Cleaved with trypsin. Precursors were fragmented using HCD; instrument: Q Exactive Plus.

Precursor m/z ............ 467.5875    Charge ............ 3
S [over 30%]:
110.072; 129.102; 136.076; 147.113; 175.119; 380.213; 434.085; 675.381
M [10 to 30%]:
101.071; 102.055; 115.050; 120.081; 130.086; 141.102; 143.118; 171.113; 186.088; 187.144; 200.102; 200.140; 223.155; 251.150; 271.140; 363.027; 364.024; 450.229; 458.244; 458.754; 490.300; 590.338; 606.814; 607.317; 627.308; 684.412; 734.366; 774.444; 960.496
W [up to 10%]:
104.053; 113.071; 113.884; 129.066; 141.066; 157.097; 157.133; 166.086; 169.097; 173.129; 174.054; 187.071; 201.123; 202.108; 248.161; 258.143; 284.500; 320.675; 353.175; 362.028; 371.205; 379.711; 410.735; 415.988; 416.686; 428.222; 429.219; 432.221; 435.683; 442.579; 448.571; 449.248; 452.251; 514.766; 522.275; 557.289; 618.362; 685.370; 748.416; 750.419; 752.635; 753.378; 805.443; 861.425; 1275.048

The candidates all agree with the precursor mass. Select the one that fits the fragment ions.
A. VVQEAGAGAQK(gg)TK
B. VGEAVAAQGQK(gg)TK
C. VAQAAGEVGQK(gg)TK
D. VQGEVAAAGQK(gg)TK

The answer is C. Matching the b and y ions to the spectrum gives 4 for A, 6 for B, 10 for C and 5 for D.

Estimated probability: 0.99
Explained peaks:
101.071	immonium Q
102.055	immonium E
129.102	y1-H2O+
130.086	y1-NH3+
143.118	a2+
147.113	y1+
171.113	b2+
200.102	AAG internal
248.161	y2+
271.140	AQA internal
452.251	y7++
490.300	y3+
606.814	y11-H2O++
607.317	y11-NH3++
618.362	y4+
627.308	b7+
675.381	y5+
774.444	y6+
960.496	y8+